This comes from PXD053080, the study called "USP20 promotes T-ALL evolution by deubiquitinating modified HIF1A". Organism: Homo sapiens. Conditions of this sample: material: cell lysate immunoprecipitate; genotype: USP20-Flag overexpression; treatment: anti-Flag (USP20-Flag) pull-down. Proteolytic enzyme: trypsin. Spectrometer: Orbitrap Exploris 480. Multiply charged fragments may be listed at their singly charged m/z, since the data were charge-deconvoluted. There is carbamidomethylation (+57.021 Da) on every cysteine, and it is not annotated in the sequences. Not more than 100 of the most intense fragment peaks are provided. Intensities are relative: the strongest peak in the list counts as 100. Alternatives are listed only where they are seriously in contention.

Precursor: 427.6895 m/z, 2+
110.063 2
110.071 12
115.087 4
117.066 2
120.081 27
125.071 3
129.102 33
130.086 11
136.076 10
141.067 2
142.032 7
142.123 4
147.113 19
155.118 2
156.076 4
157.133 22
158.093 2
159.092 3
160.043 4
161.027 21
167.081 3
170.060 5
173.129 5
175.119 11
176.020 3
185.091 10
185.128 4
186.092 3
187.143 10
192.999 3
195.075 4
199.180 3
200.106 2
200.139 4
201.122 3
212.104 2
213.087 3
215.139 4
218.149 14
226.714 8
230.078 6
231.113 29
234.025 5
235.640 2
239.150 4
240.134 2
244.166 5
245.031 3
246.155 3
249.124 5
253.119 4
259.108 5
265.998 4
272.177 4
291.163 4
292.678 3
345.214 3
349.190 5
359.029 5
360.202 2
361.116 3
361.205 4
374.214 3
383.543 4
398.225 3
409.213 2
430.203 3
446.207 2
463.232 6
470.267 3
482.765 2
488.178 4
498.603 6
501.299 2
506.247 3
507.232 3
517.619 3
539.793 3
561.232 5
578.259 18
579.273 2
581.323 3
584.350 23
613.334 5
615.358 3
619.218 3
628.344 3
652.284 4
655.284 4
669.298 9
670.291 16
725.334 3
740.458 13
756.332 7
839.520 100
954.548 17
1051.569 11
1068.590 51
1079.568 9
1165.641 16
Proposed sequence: EFDNMAK
Chance of being right: 0.99
Modifications: none; Calculated monoisotopic mass: 853.3640 Da; Mass error: +0.5 ppm; Intensity explained: 21%; Species: Homo sapiens; Observed mass: 853.364 Da; Residues whose order the peaks leave open: none
Annotation:
  120.081 F immonium
  129.102 y1-H2O
  130.086 y1-NH3
  147.113 y1
  200.139 y2-H2O
  201.122 y2-NH3
  218.149 y2
  249.124 a2
  259.108 b2-H2O
  349.190 y3
  446.207 y4-NH3
  463.232 y4
  488.178 b4-H2O
  561.232 y5-NH3
  578.259 y5
  619.218 b5-H2O
  725.334 y6